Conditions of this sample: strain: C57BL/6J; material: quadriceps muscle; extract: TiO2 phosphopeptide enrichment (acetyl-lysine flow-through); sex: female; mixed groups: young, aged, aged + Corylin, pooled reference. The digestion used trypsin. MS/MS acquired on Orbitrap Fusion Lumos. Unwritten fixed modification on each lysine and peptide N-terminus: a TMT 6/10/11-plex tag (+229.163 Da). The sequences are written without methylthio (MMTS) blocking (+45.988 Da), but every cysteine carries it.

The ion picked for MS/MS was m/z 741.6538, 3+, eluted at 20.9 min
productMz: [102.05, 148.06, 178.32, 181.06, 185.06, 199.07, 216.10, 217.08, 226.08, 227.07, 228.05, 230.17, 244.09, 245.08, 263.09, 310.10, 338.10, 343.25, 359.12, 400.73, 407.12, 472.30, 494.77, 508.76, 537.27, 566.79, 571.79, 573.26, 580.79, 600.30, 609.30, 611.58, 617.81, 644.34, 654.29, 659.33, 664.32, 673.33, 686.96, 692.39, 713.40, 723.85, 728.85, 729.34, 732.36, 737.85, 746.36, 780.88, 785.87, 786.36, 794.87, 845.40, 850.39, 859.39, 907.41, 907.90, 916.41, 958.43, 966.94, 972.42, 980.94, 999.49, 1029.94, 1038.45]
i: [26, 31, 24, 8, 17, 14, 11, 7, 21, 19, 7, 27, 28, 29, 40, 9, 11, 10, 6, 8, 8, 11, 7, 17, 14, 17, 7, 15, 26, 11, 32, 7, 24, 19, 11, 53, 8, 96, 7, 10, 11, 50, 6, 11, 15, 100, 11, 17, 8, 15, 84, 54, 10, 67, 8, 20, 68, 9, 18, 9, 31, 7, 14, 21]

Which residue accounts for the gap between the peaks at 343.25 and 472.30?
Spacing 129.05 -> glutamate (E), residue mass 129.04.

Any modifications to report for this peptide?
No, there is none to report.

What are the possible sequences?
LEGDRSEGSGQENENEDE - secure

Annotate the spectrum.
102.05 is imm. E, 148.06 is y1, 199.07 is int. SE-H2O, 216.10 is int. EN-CO, 217.08 is int. SE, 226.08 is int. EN-H2O, 230.17 is whole tag, 244.09 is int. EN, 245.08 is y2-H2O, 263.09 is y2, 343.25 is b1, 359.12 is int. NED, 400.73 is b5^2, 472.30 is b2, 508.76 is b7^2, 537.27 is b8^2, 571.79 is b9-H2O^2, 580.79 is b9^2, 600.30 is b10-H2O^2, 609.30 is b10^2, 644.34 is b4, 664.32 is b11-H2O^2, 673.33 is b11^2, 728.85 is b12-H2O^2, 729.34 is b12-NH3^2, 737.85 is b12^2, 785.87 is b13-H2O^2, 786.36 is b13-NH3^2, 794.87 is b13^2, 850.39 is b14-H2O^2, 859.39 is b14^2, 907.41 is b15-H2O^2, 907.90 is b15-NH3^2, 916.41 is b15^2, 972.42 is b16-NH3^2, 980.94 is b16^2, 999.49 is b7-NH3, 1029.94 is b17-NH3^2, 1038.45 is b17^2

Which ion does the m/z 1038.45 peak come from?
For m/z 1038.45, the assignment is b17^2: the first 17 residues (LEGDRSEGSGQENENED), charge 2+.

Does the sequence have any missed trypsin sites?
The sequence shows 1: after R5.

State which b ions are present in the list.
b1, b2, b4, b5, b7, b8, b9, b10, b11, b12, b13, b14, b15, b16 and b17.